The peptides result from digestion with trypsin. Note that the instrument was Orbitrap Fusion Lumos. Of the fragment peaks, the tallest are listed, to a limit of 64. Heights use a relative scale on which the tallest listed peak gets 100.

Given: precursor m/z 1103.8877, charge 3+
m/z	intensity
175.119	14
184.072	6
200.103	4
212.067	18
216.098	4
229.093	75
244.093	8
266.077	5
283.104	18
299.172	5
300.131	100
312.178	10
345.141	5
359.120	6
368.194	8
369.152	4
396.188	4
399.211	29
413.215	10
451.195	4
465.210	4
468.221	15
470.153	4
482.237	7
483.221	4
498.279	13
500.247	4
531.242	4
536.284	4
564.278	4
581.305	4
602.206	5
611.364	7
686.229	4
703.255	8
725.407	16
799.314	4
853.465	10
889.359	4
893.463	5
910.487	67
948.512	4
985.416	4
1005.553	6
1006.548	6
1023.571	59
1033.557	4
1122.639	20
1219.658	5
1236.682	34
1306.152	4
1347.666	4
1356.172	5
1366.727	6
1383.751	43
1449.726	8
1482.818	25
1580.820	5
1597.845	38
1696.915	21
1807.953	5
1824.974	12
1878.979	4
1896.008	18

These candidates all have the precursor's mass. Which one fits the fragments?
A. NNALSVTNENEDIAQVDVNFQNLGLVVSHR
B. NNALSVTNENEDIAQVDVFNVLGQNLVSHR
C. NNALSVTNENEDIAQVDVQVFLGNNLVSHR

B, which is NNALSVTNENEDIAQVDVFNVLGQNLVSHR. Tally of matched b and y ions: 18 for A, 23 for B and 18 for C.

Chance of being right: 99%
Peak identities:
m/z 175.119: y1
m/z 312.178: y2
m/z 399.211: y3
m/z 498.279: y4
m/z 611.364: y5
m/z 725.407: y6
m/z 853.465: y7
m/z 910.487: y8
m/z 1023.571: y9
m/z 1122.639: y10
m/z 1236.682: y11
m/z 1383.751: y12
m/z 1482.818: y13
m/z 1597.845: y14
m/z 1696.915: y15
m/z 1824.974: y16
m/z 1896.008: y17
m/z 948.512: y17²⁺
m/z 1356.172: y24²⁺
m/z 229.093: b2
m/z 300.131: b3
m/z 413.215: b4
m/z 500.247: b5
m/z 893.463: y8-NH3
m/z 1005.553: y9-H2O
m/z 1006.548: y9-NH3
m/z 1219.658: y11-NH3
m/z 1366.727: y12-NH3
m/z 1580.820: y14-NH3
m/z 1807.953: y16-NH3
m/z 1878.979: y17-NH3
m/z 1347.666: y24-NH3²⁺
m/z 212.067: b2-NH3
m/z 283.104: b3-NH3
m/z 396.188: b4-NH3
m/z 482.237: b5-H2O
m/z 483.221: b5-NH3
m/z 581.305: b6-H2O
m/z 200.103: internal-AQ
m/z 216.098: internal-TN
m/z 244.093: internal-NE
m/z 299.172: internal-NAL
m/z 345.141: internal-TNE
m/z 359.120: internal-NED